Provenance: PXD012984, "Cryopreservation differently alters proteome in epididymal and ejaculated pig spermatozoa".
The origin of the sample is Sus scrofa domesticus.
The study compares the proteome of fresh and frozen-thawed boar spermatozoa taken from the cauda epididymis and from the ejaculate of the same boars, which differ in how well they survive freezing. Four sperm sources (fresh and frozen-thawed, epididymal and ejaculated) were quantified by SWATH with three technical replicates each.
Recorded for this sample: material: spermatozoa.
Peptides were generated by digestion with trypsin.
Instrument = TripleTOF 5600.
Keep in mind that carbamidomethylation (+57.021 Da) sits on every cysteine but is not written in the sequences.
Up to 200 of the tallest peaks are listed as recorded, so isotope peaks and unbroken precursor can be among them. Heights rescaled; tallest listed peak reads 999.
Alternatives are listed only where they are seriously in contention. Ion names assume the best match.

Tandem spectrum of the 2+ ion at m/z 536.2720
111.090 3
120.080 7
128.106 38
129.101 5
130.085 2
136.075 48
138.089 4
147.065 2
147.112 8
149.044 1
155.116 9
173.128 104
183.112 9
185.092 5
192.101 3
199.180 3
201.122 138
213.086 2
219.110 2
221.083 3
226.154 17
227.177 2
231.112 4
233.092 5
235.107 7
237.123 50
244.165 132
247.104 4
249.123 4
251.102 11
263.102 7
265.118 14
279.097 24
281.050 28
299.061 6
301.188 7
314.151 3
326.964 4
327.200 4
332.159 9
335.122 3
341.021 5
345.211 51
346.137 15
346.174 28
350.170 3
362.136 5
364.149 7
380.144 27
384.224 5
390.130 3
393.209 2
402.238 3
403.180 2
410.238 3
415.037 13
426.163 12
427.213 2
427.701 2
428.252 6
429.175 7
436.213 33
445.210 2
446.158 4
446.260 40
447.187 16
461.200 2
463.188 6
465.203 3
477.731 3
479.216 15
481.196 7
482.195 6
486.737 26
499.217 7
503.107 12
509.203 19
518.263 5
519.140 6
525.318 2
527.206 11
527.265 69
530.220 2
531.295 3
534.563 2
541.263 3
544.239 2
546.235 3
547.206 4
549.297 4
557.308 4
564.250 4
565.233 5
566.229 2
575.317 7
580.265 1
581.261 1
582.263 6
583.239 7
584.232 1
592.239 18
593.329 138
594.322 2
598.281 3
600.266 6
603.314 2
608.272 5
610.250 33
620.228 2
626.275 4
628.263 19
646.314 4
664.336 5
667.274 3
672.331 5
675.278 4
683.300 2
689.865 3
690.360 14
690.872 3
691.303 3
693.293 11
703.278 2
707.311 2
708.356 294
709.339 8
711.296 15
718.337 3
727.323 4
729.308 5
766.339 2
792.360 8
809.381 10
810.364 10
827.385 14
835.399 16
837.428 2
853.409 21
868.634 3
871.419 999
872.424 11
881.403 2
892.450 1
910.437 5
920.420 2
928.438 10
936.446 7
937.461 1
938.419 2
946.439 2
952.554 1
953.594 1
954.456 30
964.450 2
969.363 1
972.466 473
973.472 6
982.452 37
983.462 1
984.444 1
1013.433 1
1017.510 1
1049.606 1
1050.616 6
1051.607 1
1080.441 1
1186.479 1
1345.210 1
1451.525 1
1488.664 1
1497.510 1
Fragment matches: 147.112 [y1], 446.260 [y4], 593.329 [y5], 708.356 [y6], 871.419 [y7], 436.213 [y7(2+)], 201.122 [b2], 479.216 [b4], 683.300 [b6], 129.101 [y1-H2O], 130.085 [y1-NH3], 428.252 [y4-H2O], 575.317 [y5-H2O], 853.409 [y7-H2O], 427.701 [y7-NH3(2+)], 183.112 [b2-H2O], 346.174 [b3-H2O], 461.200 [b4-H2O], 608.272 [b5-H2O], 173.128 [a2], 527.265 [precursor-H2O(2+)], 235.107 [int(DF-CO)], 251.102 [int(YD-CO)], 263.102 [int(DF)], 279.097 [int(YD)], 426.163 [int(YDF)], 120.080 [imm F], 136.075 [imm Y], 872.424 [y7 13C]
Peptide matches:
1) SLYDFGELK: 0.99
Formula: C50H74N10O16 | Calculated monoisotopic mass: 1070.5284 Da | Precursor error: +1.0 ppm | Backbone bonds with an ion: 6 of 8 | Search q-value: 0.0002 | Order taken from the database: S1-L2, E7-L8